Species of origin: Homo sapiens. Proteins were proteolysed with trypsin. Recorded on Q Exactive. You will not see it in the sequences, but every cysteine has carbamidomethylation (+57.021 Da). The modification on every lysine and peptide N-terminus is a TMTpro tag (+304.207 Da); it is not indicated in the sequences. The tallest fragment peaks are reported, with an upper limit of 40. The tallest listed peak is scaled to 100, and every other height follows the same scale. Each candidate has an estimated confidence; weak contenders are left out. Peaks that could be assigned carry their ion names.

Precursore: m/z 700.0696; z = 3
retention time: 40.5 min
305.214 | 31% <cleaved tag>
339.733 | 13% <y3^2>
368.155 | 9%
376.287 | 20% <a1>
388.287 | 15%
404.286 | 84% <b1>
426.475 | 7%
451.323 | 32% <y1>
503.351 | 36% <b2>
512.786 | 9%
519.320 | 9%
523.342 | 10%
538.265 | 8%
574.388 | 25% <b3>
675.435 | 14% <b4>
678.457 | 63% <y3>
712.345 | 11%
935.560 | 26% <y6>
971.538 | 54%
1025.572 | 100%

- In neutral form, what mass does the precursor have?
  Taking the proton mass 1.00728 off the m/z and then multiplying by 3 gives 2097.187 Da.

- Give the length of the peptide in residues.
  Residues: 14.

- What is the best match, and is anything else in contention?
  1. VVATTQMQAADARK	0.99

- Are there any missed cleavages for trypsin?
  1 missed, following R13.

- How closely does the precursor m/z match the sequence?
  Compared with the calculated m/z (700.0693), the error amounts to +0.4 ppm.

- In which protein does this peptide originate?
  Aminopeptidase N (ANPEP, P15144), residues 206 to 219.